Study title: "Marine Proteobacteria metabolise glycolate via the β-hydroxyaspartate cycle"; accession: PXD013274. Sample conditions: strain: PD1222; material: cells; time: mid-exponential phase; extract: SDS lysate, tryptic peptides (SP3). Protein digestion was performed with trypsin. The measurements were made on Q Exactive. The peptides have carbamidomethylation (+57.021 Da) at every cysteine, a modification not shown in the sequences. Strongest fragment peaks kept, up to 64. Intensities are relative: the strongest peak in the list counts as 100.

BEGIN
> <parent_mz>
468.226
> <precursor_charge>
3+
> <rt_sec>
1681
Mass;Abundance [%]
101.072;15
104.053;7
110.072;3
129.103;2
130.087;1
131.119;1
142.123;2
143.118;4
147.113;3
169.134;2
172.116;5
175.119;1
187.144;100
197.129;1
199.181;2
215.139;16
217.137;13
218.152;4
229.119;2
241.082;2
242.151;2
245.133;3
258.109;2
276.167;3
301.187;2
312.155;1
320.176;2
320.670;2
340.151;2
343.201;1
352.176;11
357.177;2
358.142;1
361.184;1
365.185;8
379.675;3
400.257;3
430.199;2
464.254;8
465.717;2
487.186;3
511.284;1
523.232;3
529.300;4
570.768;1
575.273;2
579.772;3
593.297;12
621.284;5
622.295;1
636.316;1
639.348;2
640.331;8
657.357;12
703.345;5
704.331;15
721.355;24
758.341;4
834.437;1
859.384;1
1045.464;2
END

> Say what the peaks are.
imm. M: 104.053
imm. H: 110.072
y1+: 175.119
a2+: 217.137
b2+: 245.133
y2+: 276.167
y6++: 379.675
y7++: 430.199
y8++: 465.717
y9++: 523.232
y10-H2O++: 570.768
y10++: 579.772
y5+: 621.284
y11++: 636.316
y6+: 758.341
y7+: 859.384
y9+: 1045.464

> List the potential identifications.
MLIDATHSEETR
Confidence: 0.99
Competing matches: none
Apparently also in the isolation window: TLQEVM(+15.99)AK (2+), giving y1+ 147.113, b2+ 215.139, y2+ 218.152, b3+ 343.201, y3+ 365.185, y4+ 464.254, y5+ 593.297, y6+ 721.355, y7+ 834.437